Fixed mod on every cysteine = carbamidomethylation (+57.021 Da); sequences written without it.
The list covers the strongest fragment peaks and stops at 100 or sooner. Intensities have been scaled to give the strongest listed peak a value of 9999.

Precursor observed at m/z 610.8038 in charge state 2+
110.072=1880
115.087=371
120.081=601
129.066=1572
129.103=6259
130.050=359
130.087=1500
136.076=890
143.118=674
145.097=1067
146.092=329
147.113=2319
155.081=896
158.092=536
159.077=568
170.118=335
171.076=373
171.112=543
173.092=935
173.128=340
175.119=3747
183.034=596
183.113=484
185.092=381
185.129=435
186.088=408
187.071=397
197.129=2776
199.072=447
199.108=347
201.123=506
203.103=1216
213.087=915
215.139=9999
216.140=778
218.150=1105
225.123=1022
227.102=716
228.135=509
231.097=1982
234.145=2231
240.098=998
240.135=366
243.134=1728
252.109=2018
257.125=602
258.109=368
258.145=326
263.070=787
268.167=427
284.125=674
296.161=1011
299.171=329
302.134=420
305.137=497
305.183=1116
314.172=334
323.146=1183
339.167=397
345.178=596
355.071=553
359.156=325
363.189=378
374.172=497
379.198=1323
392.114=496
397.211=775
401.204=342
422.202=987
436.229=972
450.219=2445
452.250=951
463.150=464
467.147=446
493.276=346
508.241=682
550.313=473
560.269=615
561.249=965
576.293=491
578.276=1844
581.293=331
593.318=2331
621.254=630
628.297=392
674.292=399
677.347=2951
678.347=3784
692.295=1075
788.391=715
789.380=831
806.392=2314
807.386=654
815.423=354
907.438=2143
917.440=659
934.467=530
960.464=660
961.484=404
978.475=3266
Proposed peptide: EIATEVQSESK 99%
Elemental formula: C50H85N13O22
Precursor error: -0.1 ppm
Backbone bonds with an ion: 9 of 10
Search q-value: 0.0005
Measured neutral mass: 1219.593 Da
Interpreted peaks:
215.14  a2
129.10  y1-H2O
978.48  y9
677.35  y6
450.22  y4
147.11  y1
806.39  y7
234.15  y2
907.44  y8
578.28  y5
243.13  b2
130.09  y1-NH3
225.12  b2-H2O
296.16  b3-H2O
561.25  y5-NH3
397.21  b4-H2O
284.13  internal ATE-H2O
960.46  y9-H2O
560.27  y5-H2O
345.18  y3-H2O
302.13  internal ATE
363.19  y3
401.20  internal ATEV
314.17  b3

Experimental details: The sample was digested using trypsin. MS/MS acquired on Q Exactive.